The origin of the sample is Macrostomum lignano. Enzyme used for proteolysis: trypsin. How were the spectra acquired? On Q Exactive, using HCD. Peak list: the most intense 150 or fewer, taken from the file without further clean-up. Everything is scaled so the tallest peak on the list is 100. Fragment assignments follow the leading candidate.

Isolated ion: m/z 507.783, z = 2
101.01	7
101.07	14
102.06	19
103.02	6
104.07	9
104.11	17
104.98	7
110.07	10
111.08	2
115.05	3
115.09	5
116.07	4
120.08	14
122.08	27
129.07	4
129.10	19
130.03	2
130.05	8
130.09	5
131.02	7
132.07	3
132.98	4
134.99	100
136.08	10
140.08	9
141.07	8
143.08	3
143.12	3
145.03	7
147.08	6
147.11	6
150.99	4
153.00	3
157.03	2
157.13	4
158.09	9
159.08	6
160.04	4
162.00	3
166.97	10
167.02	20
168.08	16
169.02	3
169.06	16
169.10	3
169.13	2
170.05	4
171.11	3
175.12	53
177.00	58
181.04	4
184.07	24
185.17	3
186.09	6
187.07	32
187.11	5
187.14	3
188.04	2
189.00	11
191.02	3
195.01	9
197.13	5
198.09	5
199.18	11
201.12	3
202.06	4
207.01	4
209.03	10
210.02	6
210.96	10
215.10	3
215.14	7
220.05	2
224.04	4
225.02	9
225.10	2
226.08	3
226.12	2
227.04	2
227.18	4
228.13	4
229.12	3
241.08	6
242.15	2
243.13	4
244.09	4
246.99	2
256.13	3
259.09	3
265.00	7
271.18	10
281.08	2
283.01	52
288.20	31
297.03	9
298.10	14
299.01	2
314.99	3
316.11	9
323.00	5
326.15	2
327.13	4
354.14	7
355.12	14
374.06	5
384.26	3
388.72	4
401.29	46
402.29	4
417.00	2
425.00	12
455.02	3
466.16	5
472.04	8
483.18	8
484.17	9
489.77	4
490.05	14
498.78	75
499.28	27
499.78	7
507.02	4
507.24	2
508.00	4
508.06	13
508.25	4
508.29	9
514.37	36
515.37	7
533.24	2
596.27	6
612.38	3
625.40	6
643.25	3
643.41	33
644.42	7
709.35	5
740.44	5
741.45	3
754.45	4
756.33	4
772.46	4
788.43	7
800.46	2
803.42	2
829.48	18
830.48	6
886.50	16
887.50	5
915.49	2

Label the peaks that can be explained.
101.07 [a1], 102.06 [imm E], 158.09 [a2], 168.08 [b2-H2O], 169.06 [b2-NH3], 175.12 [y1], 186.09 [b2], 225.10 [b3-H2O], 226.08 [b3-NH3], 244.09 [int. GGE], 271.18 [y2-NH3], 288.20 [y2], 298.10 [int. GEE-H2O], 316.11 [int. GEE], 354.14 [b4-H2O], 355.12 [b4-NH3], 384.26 [y3-NH3], 401.29 [y3], 402.29 [y3 M+1], 483.18 [b5-H2O], 484.17 [b5-NH3], 498.78 [precursor-H2O 2+], 499.28 [precursor-H2O 2+ M+1], 499.78 [precursor-H2O 2+ M+2], 514.37 [y4], 515.37 [y4 M+1], 596.27 [b6-H2O], 625.40 [y5-H2O], 643.41 [y5], 644.42 [y5 M+1], 709.35 [b7-H2O], 754.45 [y6-H2O], 772.46 [y6], 829.48 [y7], 830.48 [y7 M+1], 886.50 [y8], 887.50 [y8 M+1]

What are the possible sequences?
1. QGGEEIILR: 0.99

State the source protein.
Cytochrome P450 (A0A1I8IP39), residues 139 to 147 (other genes whose proteins hold it: 3).

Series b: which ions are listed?
b2.

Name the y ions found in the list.
y1, y2, y3, y4, y5, y6, y7 and y8.